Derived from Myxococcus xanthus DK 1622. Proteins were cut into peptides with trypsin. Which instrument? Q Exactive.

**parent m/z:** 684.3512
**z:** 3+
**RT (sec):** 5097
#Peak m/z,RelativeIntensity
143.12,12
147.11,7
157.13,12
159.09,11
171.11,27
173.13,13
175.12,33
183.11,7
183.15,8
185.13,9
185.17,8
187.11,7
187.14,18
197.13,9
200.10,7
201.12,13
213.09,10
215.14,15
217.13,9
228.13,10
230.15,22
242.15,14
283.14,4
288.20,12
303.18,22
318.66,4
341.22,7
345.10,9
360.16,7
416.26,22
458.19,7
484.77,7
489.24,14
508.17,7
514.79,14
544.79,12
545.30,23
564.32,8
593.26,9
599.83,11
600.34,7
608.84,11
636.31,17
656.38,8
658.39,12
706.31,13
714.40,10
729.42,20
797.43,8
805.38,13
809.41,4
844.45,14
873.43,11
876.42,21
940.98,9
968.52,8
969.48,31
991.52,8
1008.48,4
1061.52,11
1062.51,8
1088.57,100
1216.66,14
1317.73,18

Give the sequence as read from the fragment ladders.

From precursor m/z 684.3512 and charge 3+, the neutral mass comes to 2050.032 Da.

y series read C-terminus first; origin at water plus a proton (19.018):
y1 175.12: +156.10 = R
y 303.18: +128.06 = perhaps Q, or A + G (order unknown)
y 416.26: +113.08 = L/I
y 545.30: +129.04 = E
y 658.39: +113.09 = L/I
y 729.42: +71.03 = A
y 844.45: +115.03 = D
y 991.52: +147.07 = F
y 1088.57: +97.05 = P
y 1216.66: +128.09 = K
Interval from the last y ion to the full peptide (MH+): 834.38 = a gap of unknown composition

We read the b series from the N-terminus, starting from a proton (1.007):
b2 171.11: +170.10 = perhaps A + V, or G + L/I (order unknown)
b3 228.13: +57.02 = G
b5 458.19: +230.06 = possibly D + D

Given the precursor mass, the b ion at 458.19 and the y ion at 1216.66 break bonds that are 377.20 apart: a gap of unknown composition

These steps get as far as <gap 170.10>G<gap 230.06><gap 377.20>KPFDALEL<gap 128.06>R, leaving the gaps open. I and L are not distinguished.

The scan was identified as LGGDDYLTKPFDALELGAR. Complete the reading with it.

The gap of 170.10 is LG, calculated 170.106.
The gap of 230.06 is DD, calculated 230.054.
The gap of 377.20 is YLT, calculated 377.195.
The gap of 128.06 is GA, calculated 128.059.
The peptide's calculated mass is 2050.037 Da.

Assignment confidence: secure
Annotation: 143.12 = a2; 157.13 = internal-AL-CO; 171.11 = b2; 175.12 = y1; 185.13 = internal-AL; 187.14 = internal-LT-CO; 197.13 = internal-LT-H2O; 215.14 = internal-LT; 228.13 = b3; 230.15 = internal-TK; 242.15 = internal-LGA; 303.18 = y3; 345.10 = internal-GGDD; 360.16 = internal-PFD; 416.26 = y4; 458.19 = b5; 544.79 = y10²⁺; 545.30 = y5; 599.83 = y11-H2O²⁺; 608.84 = y11²⁺; 658.39 = y6; 729.42 = y7; 797.43 = y14²⁺; 809.41 = b15-H2O²⁺; 844.45 = y8; 940.98 = y17²⁺; 969.48 = y18²⁺; 991.52 = y9; 1088.57 = y10; 1216.66 = y11; 1317.73 = y12